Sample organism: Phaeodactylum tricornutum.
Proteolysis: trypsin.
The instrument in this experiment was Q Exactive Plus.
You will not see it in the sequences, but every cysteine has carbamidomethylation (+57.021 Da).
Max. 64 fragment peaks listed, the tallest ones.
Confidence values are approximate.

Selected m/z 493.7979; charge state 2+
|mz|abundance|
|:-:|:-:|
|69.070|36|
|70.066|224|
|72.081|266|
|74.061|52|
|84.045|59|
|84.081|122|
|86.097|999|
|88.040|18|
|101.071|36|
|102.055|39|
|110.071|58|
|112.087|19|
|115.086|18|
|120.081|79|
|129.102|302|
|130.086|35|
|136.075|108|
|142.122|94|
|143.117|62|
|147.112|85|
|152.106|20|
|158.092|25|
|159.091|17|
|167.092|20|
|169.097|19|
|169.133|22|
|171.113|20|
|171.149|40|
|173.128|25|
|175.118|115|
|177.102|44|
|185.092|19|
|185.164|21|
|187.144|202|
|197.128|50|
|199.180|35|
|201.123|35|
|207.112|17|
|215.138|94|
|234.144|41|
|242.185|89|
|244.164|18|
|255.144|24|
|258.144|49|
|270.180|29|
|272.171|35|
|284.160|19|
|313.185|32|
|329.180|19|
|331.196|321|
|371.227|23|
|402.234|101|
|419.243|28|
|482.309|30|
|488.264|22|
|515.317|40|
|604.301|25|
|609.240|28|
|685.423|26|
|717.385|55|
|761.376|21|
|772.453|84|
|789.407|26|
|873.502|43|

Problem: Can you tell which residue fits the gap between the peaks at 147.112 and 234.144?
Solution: Difference 87.032, in line with serine (S) (residue mass 87.032).

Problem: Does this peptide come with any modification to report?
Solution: None.

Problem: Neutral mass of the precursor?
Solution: 985.581 Da. Working: subtract the proton mass 1.00728 from the m/z, then multiply by 2.

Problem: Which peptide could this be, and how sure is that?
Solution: ITSGLLAPSK
Confidence: 99%

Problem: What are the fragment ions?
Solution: 70.066 (immonium P) | 74.061 (immonium T) | 84.081 (immonium K-NH3) | 86.097 (immonium L/I) | 129.102 (y1-H2O) | 130.086 (y1-NH3) | 143.117 (internal GL-CO) | 147.112 (y1) | 169.097 (internal AP) | 171.113 (internal GL) | 185.092 (internal PS) | 187.144 (a2) | 197.128 (b2-H2O) | 215.138 (b2) | 234.144 (y2) | 258.144 (internal SGL) | 284.160 (b3-H2O) | 313.185 (y3-H2O) | 331.196 (y3) | 371.227 (internal SGLL) | 402.234 (y4) | 515.317 (y5) | 685.423 (y7) | 772.453 (y8) | 873.502 (y9)

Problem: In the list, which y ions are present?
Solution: y1, y2, y3, y4, y5, y7, y8 and y9.

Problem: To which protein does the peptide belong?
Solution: Proteasome subunit alpha type (PTTT1_LOCUS1431, A0A8J9X2E4), residues 51 to 60.

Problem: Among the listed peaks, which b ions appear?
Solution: b2.